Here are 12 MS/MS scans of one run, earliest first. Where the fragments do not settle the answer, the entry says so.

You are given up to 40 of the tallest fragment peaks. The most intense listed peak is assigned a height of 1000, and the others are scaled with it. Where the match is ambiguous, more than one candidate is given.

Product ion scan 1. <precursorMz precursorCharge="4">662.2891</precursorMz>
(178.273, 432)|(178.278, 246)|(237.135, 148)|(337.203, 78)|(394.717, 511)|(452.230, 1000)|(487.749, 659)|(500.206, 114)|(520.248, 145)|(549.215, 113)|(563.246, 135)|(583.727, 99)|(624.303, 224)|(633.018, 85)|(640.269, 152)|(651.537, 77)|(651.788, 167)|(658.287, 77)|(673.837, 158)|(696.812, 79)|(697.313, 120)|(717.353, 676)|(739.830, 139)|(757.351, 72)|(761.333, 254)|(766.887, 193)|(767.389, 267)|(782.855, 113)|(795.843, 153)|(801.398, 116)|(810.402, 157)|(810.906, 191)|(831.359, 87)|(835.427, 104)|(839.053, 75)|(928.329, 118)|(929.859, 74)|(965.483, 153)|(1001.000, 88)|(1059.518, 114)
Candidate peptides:
* MS[Phospho]GEC[Carbamidomethyl]APNVSVSVSTSHTTISGGGSR selected as M+1 (90%)
Chemical formula: C101H170N33O44PS2; Theoretical neutral mass: 2644.1258 Da; Bond coverage: 10 of 25; Observed mass: 2645.127 Da (M+1 peak)
Fragment ions:
(178.273, 432) [none]|(178.278, 246) [none]|(237.135, 148) [none]|(337.203, 78) [none]|(394.717, 511) [none]|(452.230, 1000) [none]|(487.749, 659) [none]|(500.206, 114) [none]|(520.248, 145) [y6]|(549.215, 113) [none]|(563.246, 135) [none]|(583.727, 99) [none]|(624.303, 224) [y13^2]|(633.018, 85) [none]|(640.269, 152) [none]|(651.537, 77) [none]|(651.788, 167) [none]|(658.287, 77) [none]|(673.837, 158) [y14^2]|(696.812, 79) [none]|(697.313, 120) [none]|(717.353, 676) [y15^2]|(739.830, 139) [none]|(757.351, 72) [none]|(761.333, 254) [none]|(766.887, 193) [y16^2]|(767.389, 267) [y16^2 13C]|(782.855, 113) [none]|(795.843, 153) [none]|(801.398, 116) [y17-18^2]|(810.402, 157) [y17^2]|(810.906, 191) [y17^2 13C]|(831.359, 87) [none]|(835.427, 104) [y9]|(839.053, 75) [none]|(928.329, 118) [none]|(929.859, 74) [none]|(965.483, 153) [y20^2]|(1001.000, 88) [y21^2]|(1059.518, 114) [y11]

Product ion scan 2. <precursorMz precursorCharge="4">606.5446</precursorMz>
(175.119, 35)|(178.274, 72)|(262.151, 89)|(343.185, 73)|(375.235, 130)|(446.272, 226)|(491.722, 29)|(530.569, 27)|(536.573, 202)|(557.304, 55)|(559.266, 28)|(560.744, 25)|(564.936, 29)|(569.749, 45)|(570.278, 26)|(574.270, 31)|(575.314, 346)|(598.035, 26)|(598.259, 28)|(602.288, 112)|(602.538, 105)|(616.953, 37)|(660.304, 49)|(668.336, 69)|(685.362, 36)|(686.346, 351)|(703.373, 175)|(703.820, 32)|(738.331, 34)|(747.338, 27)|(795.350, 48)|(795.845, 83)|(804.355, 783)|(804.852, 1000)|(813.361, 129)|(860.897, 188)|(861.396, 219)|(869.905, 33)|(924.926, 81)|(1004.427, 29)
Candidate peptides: no confident match
Observed mass: 2422.149 Da

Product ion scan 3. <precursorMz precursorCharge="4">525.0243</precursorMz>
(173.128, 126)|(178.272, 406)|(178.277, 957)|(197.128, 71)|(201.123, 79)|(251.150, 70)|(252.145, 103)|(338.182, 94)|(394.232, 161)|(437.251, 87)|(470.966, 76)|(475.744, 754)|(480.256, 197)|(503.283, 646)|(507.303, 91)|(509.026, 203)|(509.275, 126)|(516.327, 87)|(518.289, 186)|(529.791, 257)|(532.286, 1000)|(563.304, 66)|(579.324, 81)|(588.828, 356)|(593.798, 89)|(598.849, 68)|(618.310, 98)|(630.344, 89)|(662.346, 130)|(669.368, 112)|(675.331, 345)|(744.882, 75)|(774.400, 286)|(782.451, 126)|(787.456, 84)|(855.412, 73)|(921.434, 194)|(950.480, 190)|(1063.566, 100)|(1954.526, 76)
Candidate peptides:
* GSHLRGDINILM[Oxidation]VGDPSTAK (90%)
Chemical formula: C88H149N27O30S; Theoretical neutral mass: 2096.0684 Da; Bond coverage: 7 of 19; Observed mass: 2096.068 Da
Fragment ions:
(173.128, 126) [none]|(178.272, 406) [none]|(178.277, 957) [none]|(197.128, 71) [none]|(201.123, 79) [y2-17]|(251.150, 70) [HL internal]|(252.145, 103) [y5^2]|(338.182, 94) [SHL internal]|(394.232, 161) [none]|(437.251, 87) [none]|(470.966, 76) [none]|(475.744, 754) [b9^2]|(480.256, 197) [none]|(503.283, 646) [y5]|(507.303, 91) [none]|(509.026, 203) [p-64^4]|(509.275, 126) [p-64^4 13C]|(516.327, 87) [none]|(518.289, 186) [none]|(529.791, 257) [none]|(532.286, 1000) [b10^2]|(563.304, 66) [none]|(579.324, 81) [none]|(588.828, 356) [b11^2]|(593.798, 89) [none]|(598.849, 68) [none]|(618.310, 98) [y6]|(630.344, 89) [none]|(662.346, 130) [b12^2]|(669.368, 112) [none]|(675.331, 345) [y7]|(744.882, 75) [none]|(774.400, 286) [y8]|(782.451, 126) [none]|(787.456, 84) [none]|(855.412, 73) [none]|(921.434, 194) [y9]|(950.480, 190) [b9]|(1063.566, 100) [b10]|(1954.526, 76) [none]

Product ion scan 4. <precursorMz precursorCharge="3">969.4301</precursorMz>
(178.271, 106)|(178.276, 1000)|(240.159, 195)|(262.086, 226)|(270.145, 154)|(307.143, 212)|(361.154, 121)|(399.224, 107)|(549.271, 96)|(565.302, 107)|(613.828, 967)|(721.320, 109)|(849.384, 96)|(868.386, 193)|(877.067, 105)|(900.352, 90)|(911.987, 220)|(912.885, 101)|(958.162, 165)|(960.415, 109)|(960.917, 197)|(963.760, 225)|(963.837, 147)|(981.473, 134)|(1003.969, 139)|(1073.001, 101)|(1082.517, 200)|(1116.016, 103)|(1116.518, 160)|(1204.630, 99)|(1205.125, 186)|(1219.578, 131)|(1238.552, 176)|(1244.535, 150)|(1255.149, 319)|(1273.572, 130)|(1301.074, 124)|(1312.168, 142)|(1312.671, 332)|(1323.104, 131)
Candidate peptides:
* TC[Carbamidomethyl]VADESHAGC[Carbamidomethyl]EK[Acetyl]SLHTLFGDELC[Carbamidomethyl]K (35%)
Observed mass: 2905.268 Da
Fragment ions:
(178.271, 106) [none]|(178.276, 1000) [none]|(240.159, 195) [none]|(262.086, 226) [b2]|(270.145, 154) [none]|(307.143, 212) [y2]|(361.154, 121) [b3]|(399.224, 107) [none]|(549.271, 96) [y4]|(565.302, 107) [none]|(613.828, 967) [none]|(721.320, 109) [y6]|(849.384, 96) [y22^3]|(868.386, 193) [y7]|(877.067, 105) [none]|(900.352, 90) [b8]|(911.987, 220) [none]|(912.885, 101) [b16^2]|(958.162, 165) [none]|(960.415, 109) [none]|(960.917, 197) [none]|(963.760, 225) [p-17^3]|(963.837, 147) [none]|(981.473, 134) [y8]|(1003.969, 139) [y17^2]|(1073.001, 101) [none]|(1082.517, 200) [y9]|(1116.016, 103) [y19^2]|(1116.518, 160) [y19^2 13C]|(1204.630, 99) [none]|(1205.125, 186) [none]|(1219.578, 131) [y10]|(1238.552, 176) [none]|(1244.535, 150) [none]|(1255.149, 319) [none]|(1273.572, 130) [y22^2]|(1301.074, 124) [none]|(1312.168, 142) [none]|(1312.671, 332) [none]|(1323.104, 131) [y23^2]

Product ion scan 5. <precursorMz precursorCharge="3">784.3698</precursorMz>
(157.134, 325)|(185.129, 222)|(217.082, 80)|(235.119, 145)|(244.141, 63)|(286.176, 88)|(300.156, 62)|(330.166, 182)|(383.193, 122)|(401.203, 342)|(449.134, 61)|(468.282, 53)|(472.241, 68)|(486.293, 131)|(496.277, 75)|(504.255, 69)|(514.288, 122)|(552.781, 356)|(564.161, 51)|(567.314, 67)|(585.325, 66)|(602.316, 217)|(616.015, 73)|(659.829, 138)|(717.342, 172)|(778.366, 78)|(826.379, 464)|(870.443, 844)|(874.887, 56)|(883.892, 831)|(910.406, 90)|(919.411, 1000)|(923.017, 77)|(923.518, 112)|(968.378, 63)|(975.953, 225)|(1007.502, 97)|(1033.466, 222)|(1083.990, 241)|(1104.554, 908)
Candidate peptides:
* ALTDLADSMDDVPHPNASAVSS[Dehydrated]R (65%)
* ALTDLADSMDDVPHPNAS[Dehydrated]AVSSR (10%)
* ALTDLADSMDDVPHPNASAVS[Dehydrated]SR (10%)
Observed mass: 2350.088 Da
Fragment ions for the leading candidate:
(157.134, 325) [a2]|(185.129, 222) [b2]|(217.082, 80) [TD internal]|(235.119, 145) [PH internal]|(244.141, 63) [y2]|(286.176, 88) [b3]|(300.156, 62) [DLA internal]|(330.166, 182) [LTD internal]|(383.193, 122) [b4-18]|(401.203, 342) [b4]|(449.134, 61) [DSMD internal]|(468.282, 53) [none]|(472.241, 68) [none]|(486.293, 131) [a5]|(496.277, 75) [b5-18]|(504.255, 69) [y10^2]|(514.288, 122) [b5]|(552.781, 356) [y11^2]|(564.161, 51) [none]|(567.314, 67) [b6-18]|(585.325, 66) [b6]|(602.316, 217) [y12^2]|(616.015, 73) [none]|(659.829, 138) [y13^2]|(717.342, 172) [y14^2]|(778.366, 78) [p-18^3]|(826.379, 464) [y16^2]|(870.443, 844) [y9]|(874.887, 56) [y17-18^2]|(883.892, 831) [y17^2]|(910.406, 90) [y18-18^2]|(919.411, 1000) [y18^2]|(923.017, 77) [none]|(923.518, 112) [none]|(968.378, 63) [none]|(975.953, 225) [y19^2]|(1007.502, 97) [y10]|(1033.466, 222) [none]|(1083.990, 241) [y21^2]|(1104.554, 908) [y11]

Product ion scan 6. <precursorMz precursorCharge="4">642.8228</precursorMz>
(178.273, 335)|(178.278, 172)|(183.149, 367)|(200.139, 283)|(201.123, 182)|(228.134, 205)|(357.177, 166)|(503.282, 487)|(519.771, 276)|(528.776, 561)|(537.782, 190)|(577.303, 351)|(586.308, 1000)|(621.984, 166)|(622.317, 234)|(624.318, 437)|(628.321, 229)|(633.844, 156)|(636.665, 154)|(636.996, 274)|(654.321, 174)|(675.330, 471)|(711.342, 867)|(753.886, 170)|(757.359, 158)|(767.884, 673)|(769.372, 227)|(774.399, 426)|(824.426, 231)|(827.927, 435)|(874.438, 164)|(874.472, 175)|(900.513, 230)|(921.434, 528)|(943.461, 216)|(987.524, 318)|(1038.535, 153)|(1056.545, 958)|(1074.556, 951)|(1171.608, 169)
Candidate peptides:
* NLEN[Deamidated]GSHLRGDINILM[Oxidation]VGDPSTAK (40%)
Observed mass: 2567.262 Da
Fragment ions:
(178.273, 335) [none]|(178.278, 172) [none]|(183.149, 367) [none]|(200.139, 283) [a2]|(201.123, 182) [y2-17]|(228.134, 205) [b2]|(357.177, 166) [b3]|(503.282, 487) [y5]|(519.771, 276) [none]|(528.776, 561) [none]|(537.782, 190) [none]|(577.303, 351) [none]|(586.308, 1000) [none]|(621.984, 166) [none]|(622.317, 234) [y12-18^2]|(624.318, 437) [none]|(628.321, 229) [none]|(633.844, 156) [none]|(636.665, 154) [none]|(636.996, 274) [none]|(654.321, 174) [b12^2]|(675.330, 471) [y7]|(711.342, 867) [b13^2]|(753.886, 170) [none]|(757.359, 158) [none]|(767.884, 673) [b14^2]|(769.372, 227) [none]|(774.399, 426) [y8]|(824.426, 231) [b15^2]|(827.927, 435) [none]|(874.438, 164) [none]|(874.472, 175) [none]|(900.513, 230) [none]|(921.434, 528) [y9]|(943.461, 216) [none]|(987.524, 318) [none]|(1038.535, 153) [none]|(1056.545, 958) [none]|(1074.556, 951) [none]|(1171.608, 169) [none]

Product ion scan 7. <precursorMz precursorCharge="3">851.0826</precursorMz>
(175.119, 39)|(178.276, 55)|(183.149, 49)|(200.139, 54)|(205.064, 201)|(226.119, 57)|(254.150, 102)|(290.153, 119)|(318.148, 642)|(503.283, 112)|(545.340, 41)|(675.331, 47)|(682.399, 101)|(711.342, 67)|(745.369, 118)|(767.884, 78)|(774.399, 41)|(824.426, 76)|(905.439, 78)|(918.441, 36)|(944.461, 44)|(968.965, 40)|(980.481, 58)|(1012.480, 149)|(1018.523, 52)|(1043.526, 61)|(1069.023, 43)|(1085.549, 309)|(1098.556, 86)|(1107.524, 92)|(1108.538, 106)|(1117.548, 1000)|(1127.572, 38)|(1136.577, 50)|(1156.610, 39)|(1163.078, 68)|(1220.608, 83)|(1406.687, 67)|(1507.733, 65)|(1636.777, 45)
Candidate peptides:
* M[Oxidation]GIPLSTAQETWLYMDHSIK[Carboxymethyl]R (65%)
Observed mass: 2550.226 Da
Fragment ions:
(175.119, 39) [y1]|(178.276, 55) [none]|(183.149, 49) [none]|(200.139, 54) [none]|(205.064, 201) [b2]|(226.119, 57) [none]|(254.150, 102) [b3-64]|(290.153, 119) [a3]|(318.148, 642) [b3]|(503.283, 112) [none]|(545.340, 41) [none]|(675.331, 47) [none]|(682.399, 101) [none]|(711.342, 67) [none]|(745.369, 118) [y11-18^2]|(767.884, 78) [none]|(774.399, 41) [none]|(824.426, 76) [none]|(905.439, 78) [none]|(918.441, 36) [y14^2]|(944.461, 44) [y7]|(968.965, 40) [y15^2]|(980.481, 58) [none]|(1012.480, 149) [y16^2]|(1018.523, 52) [none]|(1043.526, 61) [none]|(1069.023, 43) [y17^2]|(1085.549, 309) [none]|(1098.556, 86) [none]|(1107.524, 92) [y8]|(1108.538, 106) [y18-18^2]|(1117.548, 1000) [y18^2]|(1127.572, 38) [none]|(1136.577, 50) [none]|(1156.610, 39) [none]|(1163.078, 68) [none]|(1220.608, 83) [y9]|(1406.687, 67) [y10]|(1507.733, 65) [y11]|(1636.777, 45) [y12]

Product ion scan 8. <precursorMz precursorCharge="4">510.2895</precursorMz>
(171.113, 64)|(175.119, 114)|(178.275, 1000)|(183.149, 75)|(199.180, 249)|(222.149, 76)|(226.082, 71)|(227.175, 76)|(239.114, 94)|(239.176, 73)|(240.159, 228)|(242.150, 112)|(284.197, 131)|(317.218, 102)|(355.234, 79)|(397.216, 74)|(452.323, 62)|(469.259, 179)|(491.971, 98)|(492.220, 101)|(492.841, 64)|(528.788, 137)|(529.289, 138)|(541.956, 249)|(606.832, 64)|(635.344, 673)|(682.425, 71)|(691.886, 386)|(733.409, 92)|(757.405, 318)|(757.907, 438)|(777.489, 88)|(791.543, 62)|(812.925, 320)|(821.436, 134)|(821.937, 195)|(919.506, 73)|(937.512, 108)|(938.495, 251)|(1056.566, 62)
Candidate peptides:
* GILLQMLGGVHK[Carboxymethyl]STVEGIK (75%)
Observed mass: 2037.129 Da
Fragment ions:
(171.113, 64) [b2]|(175.119, 114) [none]|(178.275, 1000) [none]|(183.149, 75) [none]|(199.180, 249) [none]|(222.149, 76) [none]|(226.082, 71) [none]|(227.175, 76) [none]|(239.114, 94) [none]|(239.176, 73) [none]|(240.159, 228) [none]|(242.150, 112) [none]|(284.197, 131) [b3]|(317.218, 102) [y3]|(355.234, 79) [LLQ internal]|(397.216, 74) [none]|(452.323, 62) [none]|(469.259, 179) [none]|(491.971, 98) [none]|(492.220, 101) [none]|(492.841, 64) [none]|(528.788, 137) [y9^2]|(529.289, 138) [y9^2 13C]|(541.956, 249) [none]|(606.832, 64) [y11^2]|(635.344, 673) [y12^2]|(682.425, 71) [none]|(691.886, 386) [y13^2]|(733.409, 92) [y7]|(757.405, 318) [y14^2]|(757.907, 438) [y14^2 13C]|(777.489, 88) [none]|(791.543, 62) [none]|(812.925, 320) [y15-17^2]|(821.436, 134) [y15^2]|(821.937, 195) [y15^2 13C]|(919.506, 73) [y8]|(937.512, 108) [b18-18^2]|(938.495, 251) [none]|(1056.566, 62) [y9]

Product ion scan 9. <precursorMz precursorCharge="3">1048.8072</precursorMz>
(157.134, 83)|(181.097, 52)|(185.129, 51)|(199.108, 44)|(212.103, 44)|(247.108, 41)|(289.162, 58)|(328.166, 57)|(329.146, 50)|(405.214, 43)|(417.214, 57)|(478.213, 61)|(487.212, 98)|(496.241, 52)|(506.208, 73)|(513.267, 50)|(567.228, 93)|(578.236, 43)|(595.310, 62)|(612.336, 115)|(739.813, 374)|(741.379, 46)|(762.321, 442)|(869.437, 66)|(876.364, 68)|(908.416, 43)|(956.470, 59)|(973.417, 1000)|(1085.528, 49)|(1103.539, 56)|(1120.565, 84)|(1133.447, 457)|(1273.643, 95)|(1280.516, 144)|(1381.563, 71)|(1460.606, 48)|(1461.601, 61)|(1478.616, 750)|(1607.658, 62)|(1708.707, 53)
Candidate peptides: unassigned
Observed mass: 3143.400 Da

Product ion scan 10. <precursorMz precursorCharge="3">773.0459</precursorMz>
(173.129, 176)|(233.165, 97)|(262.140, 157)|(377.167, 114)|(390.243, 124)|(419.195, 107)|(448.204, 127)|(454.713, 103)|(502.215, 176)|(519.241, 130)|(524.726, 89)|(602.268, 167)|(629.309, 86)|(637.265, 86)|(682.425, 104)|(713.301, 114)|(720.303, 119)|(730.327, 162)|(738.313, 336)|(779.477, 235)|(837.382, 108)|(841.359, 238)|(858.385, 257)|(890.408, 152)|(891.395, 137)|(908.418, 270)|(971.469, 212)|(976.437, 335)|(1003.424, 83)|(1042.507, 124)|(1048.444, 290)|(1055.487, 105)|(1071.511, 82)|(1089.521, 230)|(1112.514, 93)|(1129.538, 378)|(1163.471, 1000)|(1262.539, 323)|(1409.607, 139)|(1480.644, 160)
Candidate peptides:
* FLQGTQADDLVSAIQQNANHF (90%)
Chemical formula: C101H153N29O34; Theoretical neutral mass: 2316.1135 Da; Bond coverage: 8 of 20; Observed mass: 2316.116 Da
Fragment ions:
(173.129, 176) [none]|(233.165, 97) [a2]|(262.140, 157) [none]|(377.167, 114) [none]|(390.243, 124) [none]|(419.195, 107) [none]|(448.204, 127) [none]|(454.713, 103) [none]|(502.215, 176) [none]|(519.241, 130) [none]|(524.726, 89) [none]|(602.268, 167) [y5]|(629.309, 86) [none]|(637.265, 86) [none]|(682.425, 104) [none]|(713.301, 114) [y6-17]|(720.303, 119) [none]|(730.327, 162) [y6]|(738.313, 336) [none]|(779.477, 235) [none]|(837.382, 108) [none]|(841.359, 238) [y7-17]|(858.385, 257) [y7]|(890.408, 152) [none]|(891.395, 137) [none]|(908.418, 270) [none]|(971.469, 212) [y8]|(976.437, 335) [b9]|(1003.424, 83) [none]|(1042.507, 124) [y9]|(1048.444, 290) [none]|(1055.487, 105) [none]|(1071.511, 82) [b10-18]|(1089.521, 230) [b10]|(1112.514, 93) [y10-17]|(1129.538, 378) [y10]|(1163.471, 1000) [none]|(1262.539, 323) [none]|(1409.607, 139) [none]|(1480.644, 160) [none]

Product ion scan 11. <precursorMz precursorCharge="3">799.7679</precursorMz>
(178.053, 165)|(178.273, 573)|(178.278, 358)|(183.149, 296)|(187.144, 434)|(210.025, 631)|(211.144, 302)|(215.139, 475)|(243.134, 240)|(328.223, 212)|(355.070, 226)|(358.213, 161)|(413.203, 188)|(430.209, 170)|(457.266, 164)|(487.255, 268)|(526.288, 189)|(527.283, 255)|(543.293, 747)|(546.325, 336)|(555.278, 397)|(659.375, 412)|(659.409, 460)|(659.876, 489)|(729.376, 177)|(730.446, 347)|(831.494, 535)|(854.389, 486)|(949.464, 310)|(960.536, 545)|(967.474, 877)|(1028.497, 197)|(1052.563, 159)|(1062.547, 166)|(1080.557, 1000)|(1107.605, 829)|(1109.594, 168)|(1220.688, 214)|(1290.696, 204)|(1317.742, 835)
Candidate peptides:
* KLSD[Dehydrated]EPSDIIPLFETAITQVAK (35%)
* KLS[Dehydrated]DEPSDIIPLFETAITQVAK (25%)
* KLSDE[Dehydrated]PSDIIPLFETAITQVAK (20%)
Observed mass: 2396.282 Da
Fragment ions for the leading candidate:
(178.053, 165) [none]|(178.273, 573) [none]|(178.278, 358) [none]|(183.149, 296) [IP-28 internal]|(187.144, 434) [IT-28 internal]|(210.025, 631) [none]|(211.144, 302) [IP internal]|(215.139, 475) [IT internal]|(243.134, 240) [none]|(328.223, 212) [none]|(355.070, 226) [none]|(358.213, 161) [PLF internal]|(413.203, 188) [PSDI internal]|(430.209, 170) [none]|(457.266, 164) [none]|(487.255, 268) [PLFE internal]|(526.288, 189) [PSDII internal]|(527.283, 255) [a5]|(543.293, 747) [none]|(546.325, 336) [y5]|(555.278, 397) [b5]|(659.375, 412) [y12^2]|(659.409, 460) [y6]|(659.876, 489) [y12^2 13C]|(729.376, 177) [none]|(730.446, 347) [y7]|(831.494, 535) [y8]|(854.389, 486) [b8]|(949.464, 310) [b9-18]|(960.536, 545) [y9]|(967.474, 877) [b9]|(1028.497, 197) [none]|(1052.563, 159) [a10]|(1062.547, 166) [b10-18]|(1080.557, 1000) [b10]|(1107.605, 829) [y10]|(1109.594, 168) [none]|(1220.688, 214) [y11]|(1290.696, 204) [b12]|(1317.742, 835) [y12]

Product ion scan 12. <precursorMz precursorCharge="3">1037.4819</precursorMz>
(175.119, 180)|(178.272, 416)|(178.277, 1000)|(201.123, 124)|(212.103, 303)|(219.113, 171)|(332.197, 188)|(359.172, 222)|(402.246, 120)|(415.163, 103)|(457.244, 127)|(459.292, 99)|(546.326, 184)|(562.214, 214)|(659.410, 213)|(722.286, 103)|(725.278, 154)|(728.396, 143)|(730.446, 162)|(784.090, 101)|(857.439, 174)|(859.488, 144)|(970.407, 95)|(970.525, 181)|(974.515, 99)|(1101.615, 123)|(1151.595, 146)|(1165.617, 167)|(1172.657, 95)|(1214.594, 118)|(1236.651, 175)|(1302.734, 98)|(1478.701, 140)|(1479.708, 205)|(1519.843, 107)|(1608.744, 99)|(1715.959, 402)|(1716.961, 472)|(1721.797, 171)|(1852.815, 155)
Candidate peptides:
* DC[Carbamidomethyl]M[Oxidation]VSLIVDNNLDYDLDEIETK[Acetyl]FYK (35%)
* DC[Carbamidomethyl]M[Oxidation]VSLIVDNNLDYDLDEIETKFYK[Acetyl] (5%)
Observed mass: 3109.424 Da
Fragment ions for the leading candidate:
(175.119, 180) [none]|(178.272, 416) [none]|(178.277, 1000) [none]|(201.123, 124) [none]|(212.103, 303) [none]|(219.113, 171) [none]|(332.197, 188) [none]|(359.172, 222) [none]|(402.246, 120) [none]|(415.163, 103) [none]|(457.244, 127) [y3]|(459.292, 99) [none]|(546.326, 184) [none]|(562.214, 214) [none]|(659.410, 213) [none]|(722.286, 103) [b6]|(725.278, 154) [none]|(728.396, 143) [y5]|(730.446, 162) [none]|(784.090, 101) [none]|(857.439, 174) [y6]|(859.488, 144) [none]|(970.407, 95) [none]|(970.525, 181) [y7]|(974.515, 99) [none]|(1101.615, 123) [none]|(1151.595, 146) [none]|(1165.617, 167) [none]|(1172.657, 95) [none]|(1214.594, 118) [y9]|(1236.651, 175) [none]|(1302.734, 98) [none]|(1478.701, 140) [none]|(1479.708, 205) [none]|(1519.843, 107) [none]|(1608.744, 99) [none]|(1715.959, 402) [none]|(1716.961, 472) [none]|(1721.797, 171) [none]|(1852.815, 155) [none]

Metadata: Species: Saccharomyces cerevisiae. Crosslinking mass spectrometry was used to check the 3D organisation of the phosphorylated MCM2-7 double hexamer bound to Sld3-Sld7, especially the flexible Sld3/7 regions, in support of cryo-EM models. A single BS3-crosslinked preparation was digested and fractionated by size exclusion chromatography, and each fraction was analysed by LC-MS/MS, with some fractions injected twice. Recorded for this sample: run type: fraction series; material: purified MCM2-7 double hexamer-Sld3/Sld7 protein complex; treatment: BS3 crosslinking; dose: 5 mM BS3; extract: tryptic peptides, size exclusion enriched crosslinked peptides; fraction: SEC fraction 8. Proteins were digested with trypsin. Instrument = Orbitrap Fusion Lumos.